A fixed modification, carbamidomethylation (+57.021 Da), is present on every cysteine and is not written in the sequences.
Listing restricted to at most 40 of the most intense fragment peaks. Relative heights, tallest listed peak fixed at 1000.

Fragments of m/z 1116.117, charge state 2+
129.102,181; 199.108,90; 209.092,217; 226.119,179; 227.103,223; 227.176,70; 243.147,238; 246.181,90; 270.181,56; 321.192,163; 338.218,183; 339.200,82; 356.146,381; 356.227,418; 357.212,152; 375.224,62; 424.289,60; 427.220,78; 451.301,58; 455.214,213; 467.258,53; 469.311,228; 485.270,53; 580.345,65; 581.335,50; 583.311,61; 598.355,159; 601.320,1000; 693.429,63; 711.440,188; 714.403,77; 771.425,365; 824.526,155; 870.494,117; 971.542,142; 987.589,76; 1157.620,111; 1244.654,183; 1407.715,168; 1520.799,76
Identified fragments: 246.181 -> y(2)+ +VK, 375.224 -> y(3)+ +E, 601.320 -> y(5)+ +PE, 714.403 -> y(6)+ +L, 771.425 -> y(7)+ +G, 870.494 -> y(8)+ +V, 971.542 -> y(9)+ +T, 1157.620 -> y(10)+ +W, 1244.654 -> y(11)+ +S, 1407.715 -> y(12)+ +Y, 1520.799 -> y(13)+ +L, 243.147 -> b(2)+ +NK, 356.227 -> b(3)+ +I, 469.311 -> b(4)+ +L, 598.355 -> b(5)+ +E, 711.440 -> b(6)+ +L, 824.526 -> b(7)+ +L, 987.589 -> b(8)+ +Y, 129.102 -> y(1)-H2O+, 357.212 -> y(3)-H2O+, 583.311 -> y(5)-H2O+, 226.119 -> b(2)-NH3+, 338.218 -> b(3)-H2O+, 339.200 -> b(3)-NH3+, 451.301 -> b(4)-H2O+, 580.345 -> b(5)-H2O+, 581.335 -> b(5)-NH3+, 693.429 -> b(6)-H2O+, 199.108 -> PE-CO internal, 209.092 -> PE-H2O internal, 227.103 -> PE internal, 227.176 -> IL internal, 270.181 -> VGL internal, 356.146 -> PEE internal, 455.214 -> PEEV internal
Best match: NKILELLYSWTVGLPEEVK
Confidence: 0.99
Elemental formula: C105H167N23O30 | Theoretical neutral mass: 2230.2249 Da | Backbone bonds with an ion: 15 of 18 | Protein's organism: Homo sapiens | Order taken from the database: N1-K2, P15-E16, V18-K19

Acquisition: Organism(s): Homo sapiens. Protein digestion was performed with trypsin. Ion dissociation was performed by HCD.